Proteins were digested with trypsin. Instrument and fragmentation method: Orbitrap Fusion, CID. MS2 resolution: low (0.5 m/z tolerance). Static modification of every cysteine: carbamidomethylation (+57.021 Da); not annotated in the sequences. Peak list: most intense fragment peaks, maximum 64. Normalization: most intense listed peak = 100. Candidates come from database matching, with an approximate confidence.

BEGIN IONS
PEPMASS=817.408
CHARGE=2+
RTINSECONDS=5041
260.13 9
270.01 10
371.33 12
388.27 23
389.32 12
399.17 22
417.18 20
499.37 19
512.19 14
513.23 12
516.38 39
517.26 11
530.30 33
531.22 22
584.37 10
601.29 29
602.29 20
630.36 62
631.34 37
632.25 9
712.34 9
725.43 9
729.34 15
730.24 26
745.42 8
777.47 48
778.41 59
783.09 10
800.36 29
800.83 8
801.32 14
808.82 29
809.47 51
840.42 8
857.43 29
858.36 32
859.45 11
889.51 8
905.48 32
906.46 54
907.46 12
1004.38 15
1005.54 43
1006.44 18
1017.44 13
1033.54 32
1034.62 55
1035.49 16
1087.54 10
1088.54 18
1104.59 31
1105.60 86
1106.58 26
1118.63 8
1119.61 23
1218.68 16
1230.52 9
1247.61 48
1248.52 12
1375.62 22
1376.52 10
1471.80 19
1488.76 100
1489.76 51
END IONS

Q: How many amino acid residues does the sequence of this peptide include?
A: Its length is 14 residues.

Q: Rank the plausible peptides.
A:
* DATEIAQQFNQQIK	high

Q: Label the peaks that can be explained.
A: 260.13: a(3) or y(2) | 371.33: y(3)-NH3 | 388.27: y(3) | 399.17: b(4)-H2O | 417.18: b(4) | 499.37: y(4)-NH3 | 512.19: b(5)-H2O | 516.38: y(4) | 517.26: y(4) iso1 | 530.30: b(5) | 601.29: b(6) | 630.36: y(5) | 712.34: b(7)-NH3 | 729.34: b(7) | 777.47: y(6) | 840.42: b(8)-NH3 | 857.43: b(8) | 905.48: y(7) | 1004.38: b(9) | 1033.54: y(8) | 1087.54: y(9)-NH3 | 1104.59: y(9) | 1118.63: b(10)

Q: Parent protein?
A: Methenyltetrahydrofolate cyclohydrolase (AB1Y20_004693, A0AB34IZI8), residues 5 to 18.

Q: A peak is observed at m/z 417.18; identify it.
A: The peak at m/z 417.18 is assigned to b(4), which represents the first 4 residues (DATE), charge 1+.

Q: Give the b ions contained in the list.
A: b4, b5, b6, b7, b8, b9 and b10.

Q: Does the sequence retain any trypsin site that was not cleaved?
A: No, none.